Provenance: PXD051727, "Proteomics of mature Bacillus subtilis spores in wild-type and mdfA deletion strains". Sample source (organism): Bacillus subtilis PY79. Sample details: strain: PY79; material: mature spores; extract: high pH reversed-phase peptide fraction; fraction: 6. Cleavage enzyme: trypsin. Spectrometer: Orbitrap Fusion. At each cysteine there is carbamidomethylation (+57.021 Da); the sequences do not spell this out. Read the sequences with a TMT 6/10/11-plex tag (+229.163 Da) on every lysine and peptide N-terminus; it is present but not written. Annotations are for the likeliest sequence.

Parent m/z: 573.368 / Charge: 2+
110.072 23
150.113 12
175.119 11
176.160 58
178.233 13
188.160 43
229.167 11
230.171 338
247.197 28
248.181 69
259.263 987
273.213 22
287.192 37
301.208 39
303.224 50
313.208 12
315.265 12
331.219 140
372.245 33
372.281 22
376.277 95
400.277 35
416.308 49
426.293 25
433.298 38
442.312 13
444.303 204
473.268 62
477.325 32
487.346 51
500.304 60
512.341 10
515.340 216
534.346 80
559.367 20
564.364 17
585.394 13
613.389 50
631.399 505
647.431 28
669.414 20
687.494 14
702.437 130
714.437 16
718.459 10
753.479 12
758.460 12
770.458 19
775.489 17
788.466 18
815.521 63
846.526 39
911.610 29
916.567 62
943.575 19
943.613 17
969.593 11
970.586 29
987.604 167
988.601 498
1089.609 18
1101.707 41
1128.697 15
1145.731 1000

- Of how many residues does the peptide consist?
  7 residues.

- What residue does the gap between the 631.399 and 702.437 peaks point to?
  The gap equals 71.038 and corresponds to alanine (A), which has a residue mass of 71.037.

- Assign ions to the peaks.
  {"376.277": "y1 +K", "477.325": "y2 +T", "534.346": "y3 +G", "631.399": "y4 +P", "702.437": "y5 +A", "815.521": "y6 +L", "331.219": "b1 +T", "444.303": "b2 +L", "515.340": "b3 +A", "669.414": "b5 +PG", "770.458": "b6 +T", "613.389": "y4-H2O", "426.293": "b2-H2O", "303.224": "a1", "416.308": "a2", "487.346": "a3", "564.364": "precursor-H2O^2", "1145.731": "precursor", "230.171": "cleaved tag"}

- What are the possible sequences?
  TLAPGTK - confident